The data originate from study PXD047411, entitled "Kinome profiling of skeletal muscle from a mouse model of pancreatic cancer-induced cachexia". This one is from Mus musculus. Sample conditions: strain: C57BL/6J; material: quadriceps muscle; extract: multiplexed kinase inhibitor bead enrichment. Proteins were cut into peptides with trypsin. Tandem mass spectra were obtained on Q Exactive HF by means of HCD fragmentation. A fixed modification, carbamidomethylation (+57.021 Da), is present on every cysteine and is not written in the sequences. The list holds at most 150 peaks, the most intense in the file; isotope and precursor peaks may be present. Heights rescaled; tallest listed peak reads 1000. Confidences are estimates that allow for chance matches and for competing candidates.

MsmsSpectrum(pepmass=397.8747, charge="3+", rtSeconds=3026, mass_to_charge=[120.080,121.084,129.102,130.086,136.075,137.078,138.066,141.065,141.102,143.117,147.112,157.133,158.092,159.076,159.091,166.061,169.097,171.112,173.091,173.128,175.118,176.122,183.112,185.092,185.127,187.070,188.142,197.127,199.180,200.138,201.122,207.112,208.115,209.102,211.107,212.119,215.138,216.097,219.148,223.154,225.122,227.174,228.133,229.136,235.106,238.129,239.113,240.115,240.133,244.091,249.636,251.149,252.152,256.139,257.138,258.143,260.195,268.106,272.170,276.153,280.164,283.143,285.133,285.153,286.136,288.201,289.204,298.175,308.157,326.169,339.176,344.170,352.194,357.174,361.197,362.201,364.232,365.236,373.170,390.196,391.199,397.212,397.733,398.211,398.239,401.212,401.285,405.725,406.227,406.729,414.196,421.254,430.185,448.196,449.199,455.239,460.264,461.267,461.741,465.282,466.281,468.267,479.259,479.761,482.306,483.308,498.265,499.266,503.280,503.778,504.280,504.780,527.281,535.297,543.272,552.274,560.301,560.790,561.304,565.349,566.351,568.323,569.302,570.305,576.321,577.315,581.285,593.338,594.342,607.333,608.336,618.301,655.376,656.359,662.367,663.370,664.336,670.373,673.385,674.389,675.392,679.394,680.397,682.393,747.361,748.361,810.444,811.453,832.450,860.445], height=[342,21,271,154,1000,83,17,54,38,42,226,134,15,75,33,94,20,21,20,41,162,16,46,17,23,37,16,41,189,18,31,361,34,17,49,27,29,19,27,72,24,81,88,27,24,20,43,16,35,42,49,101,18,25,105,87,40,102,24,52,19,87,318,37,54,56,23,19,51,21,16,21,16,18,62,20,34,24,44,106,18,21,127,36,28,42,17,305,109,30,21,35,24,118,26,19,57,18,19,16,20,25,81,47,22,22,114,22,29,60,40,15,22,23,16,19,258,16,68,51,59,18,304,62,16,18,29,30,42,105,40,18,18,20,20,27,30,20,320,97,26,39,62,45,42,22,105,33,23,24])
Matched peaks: 147.112 is y(1) +K, 276.153 is y(2) +E, 390.196 is y(3) +N, 503.280 is y(4) +I, 560.301 is y(5) +G, 673.385 is y(6) +L, 810.444 is y(7) +H, 405.725 is y(7) 2+, 479.259 is y(8) 2+ +F, 560.790 is y(9) 2+ +Y, 235.106 is b(2) +AY, 129.102 is y(1)-H2O, 130.086 is y(1)-NH3, 258.143 is y(2)-H2O, 373.170 is y(3)-NH3, 543.272 is y(5)-NH3, 655.376 is y(6)-H2O, 656.359 is y(6)-NH3, 552.274 is y(9)-NH3 2+, 207.112 is a(2), 143.117 is LG-CO internal, 171.112 is LG internal, 200.138 is IN-CO internal, 216.097 is NE-CO internal, 223.154 is HL-CO internal, 228.133 is IN internal, 244.091 is NE internal, 251.149 is HL internal, 257.138 is FH-CO internal, 285.133 is FH internal, 285.153 is GIN internal, 357.174 is INE internal, 398.239 is LGIN internal, 414.196 is GINE internal, 421.254 is HLGI internal, 448.196 is YFH internal, 455.239 is FHLG internal, 120.080 is imm F, 136.075 is imm Y, 121.084 is imm F iso1, 137.078 is imm Y iso1, 208.115 is a(2) iso1, 229.136 is IN internal iso1, 252.152 is HL internal iso1, 286.136 is FH internal iso1, 391.199 is y(3) iso1, 406.227 is y(7) 2+ iso1, 406.729 is y(7) 2+ iso2, 449.199 is YFH internal iso1, 479.761 is y(8) 2+ iso1, 561.304 is y(5) iso1, 674.389 is y(6) iso1, 675.392 is y(6) iso2, 811.453 is y(7) iso1
Peptide matches:
  AYFHLGINEK (99%)
Mods: none; Theoretical neutral mass: 1190.6084 Da; Error: -5.1 ppm; Share of listed intensity explained: 58%; Bond coverage: 9 of 9; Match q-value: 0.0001; Source protein: Phosphorylase b kinase regulatory subunit beta (Phkb, Q7TSH2); Position in protein: 529-538; Order not shown by the fragments: none